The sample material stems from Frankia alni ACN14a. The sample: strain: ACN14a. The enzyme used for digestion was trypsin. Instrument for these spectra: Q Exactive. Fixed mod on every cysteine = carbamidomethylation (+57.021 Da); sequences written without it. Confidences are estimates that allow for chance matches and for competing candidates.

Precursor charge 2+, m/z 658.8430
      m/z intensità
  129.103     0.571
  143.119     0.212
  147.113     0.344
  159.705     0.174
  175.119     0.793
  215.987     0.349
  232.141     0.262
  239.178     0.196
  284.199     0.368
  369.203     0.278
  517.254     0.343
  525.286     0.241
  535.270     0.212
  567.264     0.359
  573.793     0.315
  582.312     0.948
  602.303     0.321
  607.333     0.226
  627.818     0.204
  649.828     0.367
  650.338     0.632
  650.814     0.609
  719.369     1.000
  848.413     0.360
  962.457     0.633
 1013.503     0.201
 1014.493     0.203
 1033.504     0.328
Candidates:
1. IGLANEHGGVHGR: very strong
Elemental formula: C55H89N21O17
Calculated mass: 1315.6745 Da
Cleavages seen: 11 of 12
Protein: Leucine-binding protein domain-containing protein (FRAAL3063, Q0RL98)
Location: 28-40
Species: Frankia alni
Observed mass: 1315.671 Da
Interpreted peaks:
m/z 143.119: a2
m/z 175.119: y1
m/z 232.141: y2
m/z 284.199: b3
m/z 369.203: y3
m/z 517.254: y10²⁺
m/z 525.286: y5
m/z 573.793: y11²⁺
m/z 582.312: y6
m/z 602.303: y12²⁺
m/z 650.338: parent-NH3²⁺
m/z 719.369: y7
m/z 848.413: y8
m/z 962.457: y9
m/z 1033.504: y10